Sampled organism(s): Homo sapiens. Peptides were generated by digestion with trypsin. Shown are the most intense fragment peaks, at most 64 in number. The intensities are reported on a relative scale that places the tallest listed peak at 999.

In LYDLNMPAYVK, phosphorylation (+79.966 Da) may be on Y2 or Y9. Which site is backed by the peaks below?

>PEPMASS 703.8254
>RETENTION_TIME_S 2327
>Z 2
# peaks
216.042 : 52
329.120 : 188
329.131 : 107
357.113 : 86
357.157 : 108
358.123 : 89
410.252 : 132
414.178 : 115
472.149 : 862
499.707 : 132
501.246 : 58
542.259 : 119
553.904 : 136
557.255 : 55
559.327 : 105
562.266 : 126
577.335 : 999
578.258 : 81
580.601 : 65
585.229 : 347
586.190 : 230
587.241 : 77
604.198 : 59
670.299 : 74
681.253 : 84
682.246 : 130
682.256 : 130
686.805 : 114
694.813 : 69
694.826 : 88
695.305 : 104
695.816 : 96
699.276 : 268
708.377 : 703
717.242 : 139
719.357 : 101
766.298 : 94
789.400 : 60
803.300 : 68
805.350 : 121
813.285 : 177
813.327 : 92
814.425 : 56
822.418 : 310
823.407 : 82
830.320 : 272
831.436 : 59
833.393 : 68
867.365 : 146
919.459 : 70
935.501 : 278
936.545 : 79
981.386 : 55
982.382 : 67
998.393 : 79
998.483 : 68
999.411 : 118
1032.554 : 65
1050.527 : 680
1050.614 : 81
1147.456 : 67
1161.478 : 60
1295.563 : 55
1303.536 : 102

The modification sits at Y2, so the peptide is LY(+79.97)DLNMPAYVK. ion(s): b3 at 472.149, y5 at 577.335 and y6 at 708.377 | fits: Y2 | does not fit: Y9.

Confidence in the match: secure
What each peak is: 577.335 y5, 472.149 b3, 708.377 y6, 1050.527 y9, 585.229 b4, 822.418 y7, 935.501 y8, 830.320 b6, 699.276 b5, 586.190 int. Y(+79.97)DLN, 813.285 b6-NH3, 682.246 b5-NH3, 414.178 int. NMPA, 329.131 a2, 695.305 parent-NH3^2+, 998.393 b8, 694.813 parent-H2O^2+, 982.382 b8-NH3 M+1, 1161.478 b9, 981.386 b8-NH3, 216.042 immonium Y(ph)